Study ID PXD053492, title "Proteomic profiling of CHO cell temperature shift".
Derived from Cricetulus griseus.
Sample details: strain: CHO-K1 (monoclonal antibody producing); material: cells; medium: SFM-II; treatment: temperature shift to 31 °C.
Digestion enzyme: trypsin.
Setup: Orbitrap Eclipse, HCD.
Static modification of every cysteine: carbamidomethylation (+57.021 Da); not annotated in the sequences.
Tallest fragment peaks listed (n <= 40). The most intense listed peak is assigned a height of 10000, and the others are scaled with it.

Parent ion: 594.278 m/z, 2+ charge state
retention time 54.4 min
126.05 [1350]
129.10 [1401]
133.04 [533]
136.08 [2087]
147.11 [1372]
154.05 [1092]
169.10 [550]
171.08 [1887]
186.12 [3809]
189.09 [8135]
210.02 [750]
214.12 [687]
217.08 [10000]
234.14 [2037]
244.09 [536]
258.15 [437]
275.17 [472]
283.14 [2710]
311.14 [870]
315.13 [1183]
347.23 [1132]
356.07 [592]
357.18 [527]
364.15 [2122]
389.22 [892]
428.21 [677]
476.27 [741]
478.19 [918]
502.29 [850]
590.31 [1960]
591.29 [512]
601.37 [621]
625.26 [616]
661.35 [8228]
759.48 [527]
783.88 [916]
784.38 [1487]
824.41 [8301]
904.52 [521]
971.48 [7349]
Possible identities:
  SEFYANEISK, 99%
Molecular formula: C53H78N12O19
Backbone bonds with an ion: 8 of 9
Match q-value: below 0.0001
Annotated peaks:
| m/z | ion |
|---|---|
| 129.10 | y1-H2O+ |
| 136.08 | immonium Y |
| 147.11 | y1+ |
| 189.09 | a2+ |
| 217.08 | b2+ |
| 234.14 | y2+ |
| 244.09 | int. NE |
| 283.14 | int. FY-CO |
| 311.14 | int. FY |
| 315.13 | int. ANE |
| 347.23 | y3+ |
| 357.18 | int. NEI |
| 364.15 | b3+ |
| 428.21 | int. ANEI |
| 476.27 | y4+ |
| 478.19 | int. YANE |
| 590.31 | y5+ |
| 661.35 | y6+ |
| 824.41 | y7+ |
| 971.48 | y8+ |
Likely also present: NVCGDSDKGFVVINQK, charge 3, m/z 593.96; its peaks: b2+ 214.12, y2+ 275.17, y3+ 389.22, y4+ 502.29, y5+ 601.37, y8+ 904.52